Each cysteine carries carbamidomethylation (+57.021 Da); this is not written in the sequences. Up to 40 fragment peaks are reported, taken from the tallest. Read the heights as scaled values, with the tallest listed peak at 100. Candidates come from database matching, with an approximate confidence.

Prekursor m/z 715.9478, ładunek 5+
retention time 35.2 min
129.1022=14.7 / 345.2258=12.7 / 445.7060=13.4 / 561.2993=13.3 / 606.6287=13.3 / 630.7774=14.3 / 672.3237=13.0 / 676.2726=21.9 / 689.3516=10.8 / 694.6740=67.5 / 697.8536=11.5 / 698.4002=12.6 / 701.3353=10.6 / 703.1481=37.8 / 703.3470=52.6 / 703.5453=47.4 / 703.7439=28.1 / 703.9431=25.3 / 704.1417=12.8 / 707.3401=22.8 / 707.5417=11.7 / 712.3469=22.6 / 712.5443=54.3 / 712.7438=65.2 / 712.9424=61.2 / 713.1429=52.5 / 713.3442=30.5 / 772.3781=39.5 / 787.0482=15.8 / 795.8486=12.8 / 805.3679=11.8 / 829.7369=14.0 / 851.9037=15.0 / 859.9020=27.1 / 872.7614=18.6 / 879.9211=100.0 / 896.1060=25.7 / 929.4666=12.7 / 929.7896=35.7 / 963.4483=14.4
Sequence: ERM(ox)DQITAQKEEDKVGGTPSREQDAAQTDGLR
ID confidence: 90%
Peak labels: [(345.2258, "y3"), (445.7060, "b7^2"), (561.2993, "y5"), (606.6287, "b15^3"), (672.3237, "y6-NH3"), (676.2726, "b5"), (689.3516, "y6"), (703.1481, "precursor-CH4SO^5"), (703.3470, "precursor-CH4SO^5 13C"), (703.5453, "precursor-CH4SO^5 13C2"), (703.7439, "precursor-CH4SO^5 13C3"), (712.3469, "precursor-H2O^5"), (712.5443, "precursor-NH3^5"), (712.7438, "precursor-NH3^5 13C"), (712.9424, "precursor-NH3^5 13C2"), (713.1429, "precursor-NH3^5 13C3"), (772.3781, "y14^2"), (787.0482, "y22^3"), (795.8486, "b13^2"), (829.7369, "y23^3"), (859.9020, "b14^2"), (879.9211, "y17^2"), (896.1060, "y25^3"), (929.4666, "y18^2"), (929.7896, "y26^3")]

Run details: This sample is of Homo sapiens origin. Proteolysis was carried out with trypsin. The data were collected using HCD fragmentation.